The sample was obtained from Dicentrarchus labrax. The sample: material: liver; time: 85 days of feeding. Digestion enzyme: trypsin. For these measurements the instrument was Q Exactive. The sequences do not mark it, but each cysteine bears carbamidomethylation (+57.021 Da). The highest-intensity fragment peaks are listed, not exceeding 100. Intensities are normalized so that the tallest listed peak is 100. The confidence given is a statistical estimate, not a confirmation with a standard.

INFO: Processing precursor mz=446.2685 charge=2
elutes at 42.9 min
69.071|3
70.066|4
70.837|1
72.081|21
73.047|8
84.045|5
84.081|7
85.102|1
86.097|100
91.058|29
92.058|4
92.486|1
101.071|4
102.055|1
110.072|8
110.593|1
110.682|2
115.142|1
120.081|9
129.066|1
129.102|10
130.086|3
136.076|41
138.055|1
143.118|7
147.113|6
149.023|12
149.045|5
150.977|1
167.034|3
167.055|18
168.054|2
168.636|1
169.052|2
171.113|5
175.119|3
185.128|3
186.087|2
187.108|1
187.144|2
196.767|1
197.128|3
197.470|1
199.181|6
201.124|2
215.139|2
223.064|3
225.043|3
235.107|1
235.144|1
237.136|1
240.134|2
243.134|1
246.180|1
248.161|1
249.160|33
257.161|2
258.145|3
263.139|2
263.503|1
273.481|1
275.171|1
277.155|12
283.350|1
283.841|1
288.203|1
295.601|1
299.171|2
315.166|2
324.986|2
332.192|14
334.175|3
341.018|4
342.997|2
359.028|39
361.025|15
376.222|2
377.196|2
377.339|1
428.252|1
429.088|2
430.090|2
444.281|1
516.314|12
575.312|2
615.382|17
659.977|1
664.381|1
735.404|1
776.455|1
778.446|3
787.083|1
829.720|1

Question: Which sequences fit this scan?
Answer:
1) LYVLQAGK [probable, 85%]

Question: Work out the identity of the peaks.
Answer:
ion	m/z
imm L/I	86.097
imm Y	136.076
a2	249.160
imm V	72.081
y6	615.382
b2	277.155
y5	516.314
y1-H2O	129.102
imm K-NH3	84.081
y1	147.113
imm Q-NH3	84.045
imm Q	101.071
y7	778.446
y3-NH3	258.145
y1-NH3	130.086
int YV	263.139
b3	376.222
y3-H2O	257.161
y3	275.171
y2-NH3	187.108
int YV-CO	235.144
int AG	129.066

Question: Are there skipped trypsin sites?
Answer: No missed sites.

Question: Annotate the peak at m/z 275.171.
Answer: The peak at m/z 275.171 comes from y3, that is, the last 3 residues (AGK), charge 1+.